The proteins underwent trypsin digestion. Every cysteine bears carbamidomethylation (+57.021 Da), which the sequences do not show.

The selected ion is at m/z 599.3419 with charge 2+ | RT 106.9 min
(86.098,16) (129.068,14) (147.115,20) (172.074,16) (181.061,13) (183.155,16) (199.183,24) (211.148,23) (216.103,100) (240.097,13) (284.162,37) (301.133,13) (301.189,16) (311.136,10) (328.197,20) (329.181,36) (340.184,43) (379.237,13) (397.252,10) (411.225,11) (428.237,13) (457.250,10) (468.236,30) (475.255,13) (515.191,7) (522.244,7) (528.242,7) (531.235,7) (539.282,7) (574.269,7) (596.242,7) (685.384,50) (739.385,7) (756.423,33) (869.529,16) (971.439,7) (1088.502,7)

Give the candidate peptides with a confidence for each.
  TNIIAPIEQAK, probability 99%

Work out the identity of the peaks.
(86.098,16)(imm L/I) (129.068,14)(?) (147.115,20)(y(1)) (172.074,16)(?) (181.061,13)(?) (183.155,16)(?) (199.183,24)(?) (211.148,23)(?) (216.103,100)(?) (240.097,13)(?) (284.162,37)(?) (301.133,13)(?) (301.189,16)(a(3)) (311.136,10)(?) (328.197,20)(y(3)-H2O) (329.181,36)(b(3)) (340.184,43)(int. PIE) (379.237,13)(?) (397.252,10)(?) (411.225,11)(int. APIE) (428.237,13)(?) (457.250,10)(y(4)-H2O) (468.236,30)(?) (475.255,13)(y(4)) (515.191,7)(?) (522.244,7)(?) (528.242,7)(?) (531.235,7)(?) (539.282,7)(int. PIEQA) (574.269,7)(?) (596.242,7)(?) (685.384,50)(y(6)) (739.385,7)(y(7)-NH3) (756.423,33)(y(7)) (869.529,16)(?) (971.439,7)(?) (1088.502,7)(?)

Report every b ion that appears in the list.
b3.

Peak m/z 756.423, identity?
m/z 756.423 represents y(7), namely the last 7 residues (APIEQAK), charge 1+.

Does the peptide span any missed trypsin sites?
The peptide contains none.